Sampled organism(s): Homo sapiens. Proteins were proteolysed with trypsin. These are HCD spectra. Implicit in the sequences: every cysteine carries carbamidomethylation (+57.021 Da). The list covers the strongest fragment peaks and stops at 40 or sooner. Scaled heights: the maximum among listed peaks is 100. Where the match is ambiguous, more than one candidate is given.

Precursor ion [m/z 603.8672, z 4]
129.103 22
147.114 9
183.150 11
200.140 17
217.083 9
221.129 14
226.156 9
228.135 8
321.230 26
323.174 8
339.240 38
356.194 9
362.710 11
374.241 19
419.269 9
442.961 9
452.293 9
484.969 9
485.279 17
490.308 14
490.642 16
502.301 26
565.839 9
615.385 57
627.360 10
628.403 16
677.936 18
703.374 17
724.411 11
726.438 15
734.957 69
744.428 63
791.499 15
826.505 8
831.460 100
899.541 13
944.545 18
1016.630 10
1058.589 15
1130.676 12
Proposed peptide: KPIPGAKKLPGPAVNLSEIQNIK (prob. 99%)
Mods: none; Molecular formula: C110H190N30O30; Precursor error: +5.5 ppm; Share of listed intensity explained: 85%; Taxon: Homo sapiens; Neutral mass: 2411.440 Da; Order not fixed by the main ion series: K1-P2, P4-A13, N21-I22
Explained peaks: 831.46 y7, 734.96 b15++, 744.43 y6, 615.39 y5, 339.24 b3, 321.23 b3-H2O, 502.30 y4, 129.10 y1-H2O, 374.24 y3, 944.55 y8, 677.94 b14++, 200.14 internal AK, 485.28 y4-NH3, 628.40 b13++, 490.64 b15+++ 13C, 1058.59 y9, 726.44 b15-NH3++, 791.50 b16++, 490.31 b15+++, 899.54 b18++, 356.19 internal IQN, 147.11 y1, 217.08 internal SE, 226.16 b2, 419.27 b13+++, 452.29 b14+++, 323.17 internal PGPA, 228.14 internal NL, 826.51 b17-NH3++